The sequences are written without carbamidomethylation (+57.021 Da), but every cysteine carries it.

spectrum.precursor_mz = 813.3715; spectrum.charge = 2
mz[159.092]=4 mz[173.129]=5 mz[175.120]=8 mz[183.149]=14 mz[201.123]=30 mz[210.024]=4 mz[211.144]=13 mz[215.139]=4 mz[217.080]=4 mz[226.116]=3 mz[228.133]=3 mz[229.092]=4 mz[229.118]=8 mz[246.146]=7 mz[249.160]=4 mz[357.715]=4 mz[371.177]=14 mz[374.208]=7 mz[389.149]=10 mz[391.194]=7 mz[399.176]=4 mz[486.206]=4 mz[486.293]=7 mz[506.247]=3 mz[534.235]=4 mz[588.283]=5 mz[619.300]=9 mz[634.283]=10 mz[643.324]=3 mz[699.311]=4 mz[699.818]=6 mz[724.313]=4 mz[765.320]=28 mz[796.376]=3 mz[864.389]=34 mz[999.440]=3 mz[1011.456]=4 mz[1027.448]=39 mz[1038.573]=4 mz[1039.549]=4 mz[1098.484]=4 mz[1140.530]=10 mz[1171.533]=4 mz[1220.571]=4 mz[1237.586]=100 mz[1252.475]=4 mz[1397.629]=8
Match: DICPLYVMNESER
Confidence: confident
Lower-ranked matches: n/a
Mods: only the fixed ones
Molecular formula: C68H108N18O24S2
Theoretical neutral mass: 1624.7225 Da
Precursor error: +3.6 ppm
Explained intensity: 78%
Backbone bonds with an ion: 9 of 12
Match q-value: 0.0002
Measured neutral mass: 1624.728 Da
Residues the ladder does not order: D1-I2, N9-E10, S11-E12
Fragment annotation: 175.120 -> y1; 183.149 -> internal PL-CO; 201.123 -> a2; 211.144 -> internal PL; 229.118 -> b2; 371.177 -> internal ICP; 374.208 -> internal PLY; 389.149 -> b3; 391.194 -> y3; 486.206 -> b4; 534.235 -> internal CPLY; 619.300 -> y10^2+; 634.283 -> y5; 699.311 -> y11^2+; 699.818 -> y11^2+ iso1; 765.320 -> y6; 864.389 -> y7; 1027.448 -> y8; 1140.530 -> y9; 1220.571 -> y10-NH3; 1237.586 -> y10; 1397.629 -> y11

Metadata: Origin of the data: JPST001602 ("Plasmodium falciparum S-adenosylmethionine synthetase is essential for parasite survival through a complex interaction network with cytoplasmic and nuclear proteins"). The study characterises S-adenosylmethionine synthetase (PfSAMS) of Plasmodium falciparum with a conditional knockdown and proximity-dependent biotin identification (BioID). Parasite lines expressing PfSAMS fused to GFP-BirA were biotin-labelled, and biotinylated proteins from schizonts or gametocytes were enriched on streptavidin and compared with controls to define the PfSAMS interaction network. Conditions of this sample: organism: Plasmodium falciparum; strain: NF54; extract: streptavidin pull-down of biotinylated proteins; method: nanoLC-MS/MS Orbitrap Exploris 480 DDA positive mode. The enzyme used for digestion was trypsin. Fragmentation used: HCD.